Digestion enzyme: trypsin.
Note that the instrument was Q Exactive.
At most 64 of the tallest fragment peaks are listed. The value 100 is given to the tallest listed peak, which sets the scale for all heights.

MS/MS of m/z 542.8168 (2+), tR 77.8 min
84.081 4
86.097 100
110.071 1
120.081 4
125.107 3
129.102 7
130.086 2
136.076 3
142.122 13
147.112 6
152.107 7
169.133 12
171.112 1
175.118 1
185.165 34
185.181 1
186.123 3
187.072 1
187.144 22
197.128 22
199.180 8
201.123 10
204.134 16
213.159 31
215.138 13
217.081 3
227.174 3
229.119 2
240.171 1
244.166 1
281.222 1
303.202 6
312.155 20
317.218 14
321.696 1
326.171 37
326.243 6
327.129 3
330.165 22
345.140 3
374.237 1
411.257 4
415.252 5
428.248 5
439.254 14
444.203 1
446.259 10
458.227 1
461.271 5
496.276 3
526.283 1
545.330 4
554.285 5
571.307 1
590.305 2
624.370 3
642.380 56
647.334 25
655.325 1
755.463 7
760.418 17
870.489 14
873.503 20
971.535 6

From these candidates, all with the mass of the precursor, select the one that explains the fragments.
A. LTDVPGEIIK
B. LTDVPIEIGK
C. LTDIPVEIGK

C. Tally of matched b and y ions: 7 for A, 10 for B and 12 for C.

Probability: 99%
Peak labels: imm(K-NH3) (84.081), imm(L/I) (86.097), y1-H2O (129.102), y1-NH3 (130.086), y1 (147.112), internal IG (171.112), y2-H2O (186.123), a2 (187.144), b2-H2O (197.128), internal DI-CO (201.123), y2 (204.134), b2 (215.138), internal TD (217.081), internal DI (229.119), b3-H2O (312.155), y3 (317.218), y6++ (321.696), internal DIP (326.171), b3 (330.165), y4-H2O (428.248), internal IPVE (439.254), y4 (446.259), internal PVEIG (496.276), y5 (545.330), y6-H2O (624.370), y6 (642.380), y7 (755.463), y8 (870.489), y9 (971.535)
Likely co-fragmented peptide: LVLLGESAVGK (2+, m/z 543.33): b2 (213.159), y3 (303.202), b3 (326.243), y4 (374.237), y5 (461.271), y7 (647.334), y8 (760.418), y9 (873.503)